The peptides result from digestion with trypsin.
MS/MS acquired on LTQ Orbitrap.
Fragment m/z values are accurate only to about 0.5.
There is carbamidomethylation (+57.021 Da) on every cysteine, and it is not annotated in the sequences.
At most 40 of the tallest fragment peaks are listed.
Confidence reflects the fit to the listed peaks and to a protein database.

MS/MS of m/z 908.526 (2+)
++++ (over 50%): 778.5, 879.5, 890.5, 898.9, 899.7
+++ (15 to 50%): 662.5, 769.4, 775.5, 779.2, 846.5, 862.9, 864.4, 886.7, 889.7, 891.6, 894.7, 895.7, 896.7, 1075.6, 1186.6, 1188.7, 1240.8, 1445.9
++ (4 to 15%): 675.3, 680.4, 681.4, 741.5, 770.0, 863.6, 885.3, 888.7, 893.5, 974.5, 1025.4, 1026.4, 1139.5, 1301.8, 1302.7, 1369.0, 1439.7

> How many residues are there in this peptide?
Residue count: 17.

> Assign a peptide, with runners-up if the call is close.
- KLEGSILTQALTLATEK	high

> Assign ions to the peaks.
662.5 -> y6 | 775.5 -> y7 | 846.5 -> y8 | 974.5 -> y9 | 1075.6 -> y10 | 1188.7 -> y11 | 1301.8 -> y12 | 1445.9 -> y14 | 741.5 -> b7 | 1439.7 -> b14 | 899.7 -> precursor-H2O 2+ | 1302.7 -> y12 isotope